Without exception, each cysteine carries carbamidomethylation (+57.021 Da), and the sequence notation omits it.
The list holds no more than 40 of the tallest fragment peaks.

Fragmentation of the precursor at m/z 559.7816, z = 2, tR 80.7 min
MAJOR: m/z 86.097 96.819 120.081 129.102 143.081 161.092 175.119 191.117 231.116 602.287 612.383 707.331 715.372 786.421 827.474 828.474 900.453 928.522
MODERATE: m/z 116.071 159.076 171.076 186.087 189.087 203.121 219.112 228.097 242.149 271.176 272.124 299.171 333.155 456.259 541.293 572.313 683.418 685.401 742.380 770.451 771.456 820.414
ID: AFNAINTPDR
Estimated confidence: very high
Other possibilities: n/a
Molecular formula: C48H75N15O16
Explained intensity: 32%
Bond coverage: 5 of 9
Measured neutral mass: 1117.549 Da
Peptide ends: one end was not made by the enzyme
Residues whose order the peaks leave open: A1-F2, N6-D9
Peak identities: 86.10 immonium L/I; 120.08 immonium F; 602.29 y5; 175.12 y1; 191.12 a2; 900.45 y8; 715.37 y6; 299.17 internal NAI; 333.16 b3; 219.11 b2

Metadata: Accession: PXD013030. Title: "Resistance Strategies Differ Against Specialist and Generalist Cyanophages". Conditions of this sample: organism: Synechococcus; treatment: cyanophage infection. Enzymatic digestion was performed using trypsin. Spectra from Q Exactive, fragmentation method HCD.